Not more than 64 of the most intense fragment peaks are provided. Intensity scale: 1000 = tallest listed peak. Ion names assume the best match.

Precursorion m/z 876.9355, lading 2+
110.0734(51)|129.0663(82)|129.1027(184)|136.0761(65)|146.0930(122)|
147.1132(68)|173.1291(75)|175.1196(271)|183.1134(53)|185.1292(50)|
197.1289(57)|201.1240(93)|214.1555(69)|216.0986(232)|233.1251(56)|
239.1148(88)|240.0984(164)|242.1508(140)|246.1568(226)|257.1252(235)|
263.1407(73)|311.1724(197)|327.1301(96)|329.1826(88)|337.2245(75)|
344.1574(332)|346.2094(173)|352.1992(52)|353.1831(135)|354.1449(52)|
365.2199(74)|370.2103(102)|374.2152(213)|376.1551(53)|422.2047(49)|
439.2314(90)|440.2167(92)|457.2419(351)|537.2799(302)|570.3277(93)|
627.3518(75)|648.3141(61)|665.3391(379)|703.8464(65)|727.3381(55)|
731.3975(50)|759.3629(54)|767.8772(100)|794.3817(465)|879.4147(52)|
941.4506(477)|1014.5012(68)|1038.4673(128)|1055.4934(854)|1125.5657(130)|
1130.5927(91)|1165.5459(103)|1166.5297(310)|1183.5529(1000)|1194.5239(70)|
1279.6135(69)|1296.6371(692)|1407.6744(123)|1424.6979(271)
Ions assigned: [(175.12, "y1 +R"), (246.16, "y2 +A"), (374.22, "y3 +Q"), (537.28, "y4 +Y"), (665.34, "y5 +Q"), (794.38, "y6 +E"), (941.45, "y7 +F"), (1055.49, "y8 +N"), (1183.55, "y9 +Q"), (1296.64, "y10 +L"), (1424.70, "y11 +Q"), (201.12, "b2 +IS"), (329.18, "b3 +Q"), (457.24, "b4 +Q"), (570.33, "b5 +L"), (648.31, "y5-NH3"), (1038.47, "y8-NH3"), (1165.55, "y9-H2O"), (1166.53, "y9-NH3"), (1279.61, "y10-NH3"), (1407.67, "y11-NH3"), (703.85, "y11-H2O(2+)"), (767.88, "y12-H2O(2+)"), (183.11, "b2-H2O"), (311.17, "b3-H2O"), (439.23, "b4-H2O"), (440.22, "b4-NH3"), (173.13, "a2"), (214.16, "int QL-CO"), (216.10, "int SQ"), (242.15, "int QL"), (257.13, "int QQ"), (344.16, "int SQQ"), (370.21, "int QQL"), (136.08, "imm Y")]
Assignment: ISQQLQNFEQYQAR (very strong)
Elemental formula: C76H117N23O25
Calculated monoisotopic mass: 1751.8591 Da
Intensity explained: 78%
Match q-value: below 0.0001
Measured neutral mass: 1751.856 Da
Residues the ladder does not order: I1-S2

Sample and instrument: Enzyme used for proteolysis: trypsin. Fragmentation type: HCD.